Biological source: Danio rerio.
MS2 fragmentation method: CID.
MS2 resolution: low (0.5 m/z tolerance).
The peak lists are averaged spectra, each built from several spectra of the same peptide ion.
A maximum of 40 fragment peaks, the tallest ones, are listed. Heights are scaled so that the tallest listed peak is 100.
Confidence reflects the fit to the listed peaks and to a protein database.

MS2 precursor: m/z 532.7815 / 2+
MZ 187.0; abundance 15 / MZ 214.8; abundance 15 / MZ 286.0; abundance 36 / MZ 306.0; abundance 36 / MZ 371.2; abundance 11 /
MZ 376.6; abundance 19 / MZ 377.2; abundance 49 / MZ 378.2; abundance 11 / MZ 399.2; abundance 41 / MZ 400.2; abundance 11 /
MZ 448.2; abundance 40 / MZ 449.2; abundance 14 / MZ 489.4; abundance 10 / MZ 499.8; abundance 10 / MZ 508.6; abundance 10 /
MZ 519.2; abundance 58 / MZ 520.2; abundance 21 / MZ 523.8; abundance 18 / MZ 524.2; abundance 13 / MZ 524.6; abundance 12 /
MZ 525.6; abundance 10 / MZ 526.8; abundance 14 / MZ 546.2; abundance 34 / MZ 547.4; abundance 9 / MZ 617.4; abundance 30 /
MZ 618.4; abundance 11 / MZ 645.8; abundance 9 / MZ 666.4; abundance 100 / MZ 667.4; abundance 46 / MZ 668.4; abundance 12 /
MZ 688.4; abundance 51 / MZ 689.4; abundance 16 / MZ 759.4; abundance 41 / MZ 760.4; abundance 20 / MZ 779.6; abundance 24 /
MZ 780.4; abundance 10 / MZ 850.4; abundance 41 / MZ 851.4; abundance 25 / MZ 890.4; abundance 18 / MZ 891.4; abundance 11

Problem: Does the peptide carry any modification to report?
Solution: No, nothing to report.

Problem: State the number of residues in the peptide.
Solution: Number of residues: 10.

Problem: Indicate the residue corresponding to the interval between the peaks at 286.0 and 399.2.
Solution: The spacing comes out at 113.2. That corresponds to leucine or isoleucine (L/I), residue mass 113.1.

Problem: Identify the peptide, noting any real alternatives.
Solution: DVALFAAAMR 99%

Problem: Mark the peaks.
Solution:
- 187.0: a2
- 286.0: b3
- 306.0: y2
- 371.2: a4
- 377.2: y3
- 378.2: y3+i
- 399.2: b4
- 400.2: b4+i
- 448.2: y4
- 449.2: y4+i
- 519.2: y5
- 520.2: y5+i
- 523.8: prec-H2O^2
- 546.2: b5
- 617.4: b6
- 618.4: b6+i
- 666.4: y6
- 667.4: y6+i
- 688.4: b7
- 689.4: b7+i
- 759.4: b8
- 760.4: b8+i
- 779.6: y7
- 780.4: y7+i
- 850.4: y8
- 851.4: y8+i
- 890.4: b9
- 891.4: b9+i

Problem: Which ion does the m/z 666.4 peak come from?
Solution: m/z 666.4: y6, the last 6 residues (FAAAMR), charge 1+.

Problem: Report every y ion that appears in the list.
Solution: y2, y3, y4, y5, y6, y7 and y8.

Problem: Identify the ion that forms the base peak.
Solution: The signal at m/z 666.4 corresponds to y6, namely the last 6 residues (FAAAMR), charge 1+.

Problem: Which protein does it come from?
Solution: Acetoacetyl-CoA synthetase (aacs, A3QK15), residues 137 to 146.